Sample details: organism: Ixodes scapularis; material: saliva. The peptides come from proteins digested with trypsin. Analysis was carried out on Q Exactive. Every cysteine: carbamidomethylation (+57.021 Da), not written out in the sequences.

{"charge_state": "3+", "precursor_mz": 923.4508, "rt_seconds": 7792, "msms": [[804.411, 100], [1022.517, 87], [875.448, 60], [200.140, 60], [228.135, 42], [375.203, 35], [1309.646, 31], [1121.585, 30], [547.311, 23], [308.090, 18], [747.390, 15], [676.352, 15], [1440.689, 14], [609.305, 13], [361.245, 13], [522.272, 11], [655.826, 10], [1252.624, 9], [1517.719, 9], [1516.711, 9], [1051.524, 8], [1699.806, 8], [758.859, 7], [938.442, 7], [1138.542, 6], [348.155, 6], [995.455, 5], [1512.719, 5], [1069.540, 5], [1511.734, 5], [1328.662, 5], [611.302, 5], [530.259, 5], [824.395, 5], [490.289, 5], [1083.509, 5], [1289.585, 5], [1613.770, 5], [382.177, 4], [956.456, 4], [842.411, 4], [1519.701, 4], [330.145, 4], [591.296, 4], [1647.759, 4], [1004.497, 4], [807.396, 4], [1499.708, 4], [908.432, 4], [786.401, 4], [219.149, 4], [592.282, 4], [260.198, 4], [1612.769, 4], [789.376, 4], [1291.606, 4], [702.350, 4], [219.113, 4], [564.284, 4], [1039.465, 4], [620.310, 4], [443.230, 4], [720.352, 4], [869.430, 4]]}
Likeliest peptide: NIFFSPYSISTAMGMVFAGAEGETLK, confident
Theoretical neutral mass: 2767.3237 Da; Mass error: +2.5 ppm; Intensity explained: 83%; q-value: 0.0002; Observed mass: 2767.331 Da; Residues the ladder does not order: N1-I2, P6-S8, L25-K26
Ions assigned: 804.411: y8+ | 1022.517: y10+ | 875.448: y9+ | 200.140: a2+ | 228.135: b2+ | 375.203: b3+ | 1309.646: y13+ | 1121.585: y11+ | 547.311: y5+ | 747.390: y7+ | 676.352: y6+ | 1440.689: y14+ | 609.305: b5+ | 361.245: y3+ | 522.272: b4+ | 1252.624: y12+ | 1517.719: b14+ isotope | 1516.711: b14+ | 1051.524: b9-H2O+ | 1699.806: y17+ | 938.442: b8-H2O+ | 348.155: internal SPY | 1069.540: b9+ | 1511.734: y15+ | 1328.662: b12+ | 490.289: y4+ | 1613.770: y16+ isotope | 382.177: internal FFS | 956.456: b8+ | 330.145: internal SPY-H2O | 591.296: b5-H2O+ | 1647.759: b15+ | 786.401: y8-H2O+ | 592.282: b5-NH3+ | 260.198: y2+ | 1612.769: y16+ | 219.113: internal FA